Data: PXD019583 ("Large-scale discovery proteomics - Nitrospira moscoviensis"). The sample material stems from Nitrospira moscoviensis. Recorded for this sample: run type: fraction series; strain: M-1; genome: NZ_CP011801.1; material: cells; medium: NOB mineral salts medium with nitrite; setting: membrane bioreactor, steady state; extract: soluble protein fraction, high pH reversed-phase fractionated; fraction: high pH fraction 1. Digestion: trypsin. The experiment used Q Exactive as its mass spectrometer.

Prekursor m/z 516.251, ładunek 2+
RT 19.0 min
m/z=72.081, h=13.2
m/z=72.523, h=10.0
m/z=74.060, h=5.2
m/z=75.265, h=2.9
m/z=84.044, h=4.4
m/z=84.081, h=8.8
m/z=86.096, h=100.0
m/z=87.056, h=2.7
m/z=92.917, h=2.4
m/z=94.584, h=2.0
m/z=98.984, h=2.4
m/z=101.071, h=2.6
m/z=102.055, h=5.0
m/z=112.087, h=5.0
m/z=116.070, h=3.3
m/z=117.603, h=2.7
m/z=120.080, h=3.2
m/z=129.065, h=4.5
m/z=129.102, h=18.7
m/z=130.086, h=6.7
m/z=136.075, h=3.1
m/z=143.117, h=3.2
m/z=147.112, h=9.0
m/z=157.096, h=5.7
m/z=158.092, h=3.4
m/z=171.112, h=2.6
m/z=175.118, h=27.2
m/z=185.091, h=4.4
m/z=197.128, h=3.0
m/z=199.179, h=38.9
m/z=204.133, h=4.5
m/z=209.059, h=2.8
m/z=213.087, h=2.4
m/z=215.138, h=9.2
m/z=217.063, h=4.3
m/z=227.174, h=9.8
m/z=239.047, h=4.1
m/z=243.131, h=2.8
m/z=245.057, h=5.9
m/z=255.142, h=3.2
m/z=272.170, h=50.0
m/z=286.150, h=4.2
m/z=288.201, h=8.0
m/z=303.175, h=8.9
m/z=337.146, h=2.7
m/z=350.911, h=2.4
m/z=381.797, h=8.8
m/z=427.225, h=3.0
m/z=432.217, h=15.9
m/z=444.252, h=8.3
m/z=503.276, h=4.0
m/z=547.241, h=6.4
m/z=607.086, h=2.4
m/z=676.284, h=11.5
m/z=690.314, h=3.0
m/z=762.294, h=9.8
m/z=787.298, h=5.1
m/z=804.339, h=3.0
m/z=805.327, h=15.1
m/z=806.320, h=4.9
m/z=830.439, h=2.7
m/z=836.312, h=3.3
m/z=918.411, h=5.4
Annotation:
- 175.118: y1
- 303.175: y2
- 432.217: y3
- 547.241: y4
- 676.284: y5
- 805.327: y6
- 918.411: y7
- 227.174: b2
- 158.092: y1-NH3
- 286.150: y2-NH3
- 199.179: a2
- 215.138: int LE-CO
- 243.131: int LE
- 84.044: Imm-E-H2O
- 86.096: Imm-L/I
- 101.071: Imm-Q
- 102.055: Imm-E
- 112.087: Imm-R-NH3
Best hit: LLEEN[+0.9840]EQR
Posterior probability: 0.99
Modifications: deamidation on N5
Matched intensity: 51%
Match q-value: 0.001
Precursor neutral mass: 1030.487 Da